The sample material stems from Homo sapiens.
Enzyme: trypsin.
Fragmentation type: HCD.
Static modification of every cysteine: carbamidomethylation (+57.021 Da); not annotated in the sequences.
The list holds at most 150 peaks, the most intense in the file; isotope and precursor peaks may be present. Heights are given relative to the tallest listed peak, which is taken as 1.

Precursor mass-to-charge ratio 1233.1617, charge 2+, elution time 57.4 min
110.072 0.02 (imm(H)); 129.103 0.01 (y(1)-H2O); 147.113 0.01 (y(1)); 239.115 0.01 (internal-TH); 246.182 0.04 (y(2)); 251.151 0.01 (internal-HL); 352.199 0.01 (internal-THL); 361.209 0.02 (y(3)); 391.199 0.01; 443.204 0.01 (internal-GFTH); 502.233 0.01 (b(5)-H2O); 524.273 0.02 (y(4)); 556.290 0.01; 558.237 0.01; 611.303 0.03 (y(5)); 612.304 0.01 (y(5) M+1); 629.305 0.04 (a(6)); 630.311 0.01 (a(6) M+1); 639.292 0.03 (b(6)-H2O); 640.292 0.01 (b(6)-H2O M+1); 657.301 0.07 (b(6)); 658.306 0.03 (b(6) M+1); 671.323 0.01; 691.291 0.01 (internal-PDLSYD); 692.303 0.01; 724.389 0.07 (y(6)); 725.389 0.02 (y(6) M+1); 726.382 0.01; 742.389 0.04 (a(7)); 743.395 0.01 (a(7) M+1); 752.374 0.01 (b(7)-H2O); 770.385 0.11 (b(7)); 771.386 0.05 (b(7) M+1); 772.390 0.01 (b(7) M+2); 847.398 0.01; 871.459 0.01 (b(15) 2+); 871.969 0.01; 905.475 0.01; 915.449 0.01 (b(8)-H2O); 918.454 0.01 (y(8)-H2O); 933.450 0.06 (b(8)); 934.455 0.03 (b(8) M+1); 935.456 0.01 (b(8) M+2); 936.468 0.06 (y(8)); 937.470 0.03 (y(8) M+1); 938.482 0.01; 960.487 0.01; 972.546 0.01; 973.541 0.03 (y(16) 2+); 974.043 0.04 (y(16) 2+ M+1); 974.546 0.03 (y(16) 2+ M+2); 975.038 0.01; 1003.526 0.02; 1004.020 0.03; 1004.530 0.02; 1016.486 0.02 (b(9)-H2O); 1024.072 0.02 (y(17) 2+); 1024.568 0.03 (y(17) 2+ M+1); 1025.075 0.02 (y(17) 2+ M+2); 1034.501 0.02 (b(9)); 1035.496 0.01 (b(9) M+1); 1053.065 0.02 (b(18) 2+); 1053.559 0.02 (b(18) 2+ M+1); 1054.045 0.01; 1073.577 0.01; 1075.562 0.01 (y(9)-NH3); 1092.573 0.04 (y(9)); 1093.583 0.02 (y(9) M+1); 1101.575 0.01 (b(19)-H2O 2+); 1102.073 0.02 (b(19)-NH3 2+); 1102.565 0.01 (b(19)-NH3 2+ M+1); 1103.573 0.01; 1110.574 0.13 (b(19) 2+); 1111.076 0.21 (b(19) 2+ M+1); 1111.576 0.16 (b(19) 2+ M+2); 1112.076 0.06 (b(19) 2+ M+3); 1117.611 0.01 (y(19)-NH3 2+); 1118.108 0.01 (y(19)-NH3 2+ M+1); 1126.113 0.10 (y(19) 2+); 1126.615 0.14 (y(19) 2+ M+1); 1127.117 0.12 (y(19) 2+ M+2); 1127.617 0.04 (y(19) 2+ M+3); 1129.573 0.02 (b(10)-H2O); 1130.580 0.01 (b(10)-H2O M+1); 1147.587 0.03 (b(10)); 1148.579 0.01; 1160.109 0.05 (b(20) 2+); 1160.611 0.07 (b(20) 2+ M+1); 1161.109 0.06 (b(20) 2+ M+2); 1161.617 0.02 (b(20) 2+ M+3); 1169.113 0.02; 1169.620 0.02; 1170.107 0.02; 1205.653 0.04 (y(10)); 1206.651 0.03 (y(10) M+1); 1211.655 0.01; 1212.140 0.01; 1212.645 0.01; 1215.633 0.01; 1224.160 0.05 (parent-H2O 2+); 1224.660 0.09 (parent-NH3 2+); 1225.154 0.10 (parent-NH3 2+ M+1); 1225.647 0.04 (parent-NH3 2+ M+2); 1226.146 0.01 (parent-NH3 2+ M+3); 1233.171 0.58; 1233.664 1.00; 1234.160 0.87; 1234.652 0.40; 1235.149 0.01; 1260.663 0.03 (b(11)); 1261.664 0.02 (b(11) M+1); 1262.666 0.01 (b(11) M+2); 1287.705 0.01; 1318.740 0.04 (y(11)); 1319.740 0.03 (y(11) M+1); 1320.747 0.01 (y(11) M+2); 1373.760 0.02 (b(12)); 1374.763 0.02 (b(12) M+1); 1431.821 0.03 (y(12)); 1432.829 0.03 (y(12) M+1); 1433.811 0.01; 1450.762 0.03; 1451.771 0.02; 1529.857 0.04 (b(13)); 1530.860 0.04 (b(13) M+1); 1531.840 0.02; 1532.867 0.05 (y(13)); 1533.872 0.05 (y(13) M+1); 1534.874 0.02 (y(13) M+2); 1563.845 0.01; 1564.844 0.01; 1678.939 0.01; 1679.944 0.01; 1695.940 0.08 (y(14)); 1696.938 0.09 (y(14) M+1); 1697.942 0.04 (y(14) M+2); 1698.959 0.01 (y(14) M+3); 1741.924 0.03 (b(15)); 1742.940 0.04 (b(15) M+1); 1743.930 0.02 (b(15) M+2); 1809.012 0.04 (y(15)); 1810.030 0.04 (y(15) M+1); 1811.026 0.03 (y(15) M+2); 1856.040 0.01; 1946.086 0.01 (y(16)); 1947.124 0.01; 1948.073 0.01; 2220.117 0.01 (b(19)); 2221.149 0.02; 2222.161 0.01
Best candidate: VDGFTHLYTLILRPDLSYDVK
Match confidence: very high
Alternative assignments: n/a
PTMs: none
Molecular formula: C115H177N27O33
Monoisotopic mass: 2464.3002 Da
Mass error: +3.5 ppm
Organism: Homo sapiens
Order not fixed by the main ion series: V1-D2, G3-F4, P14-D15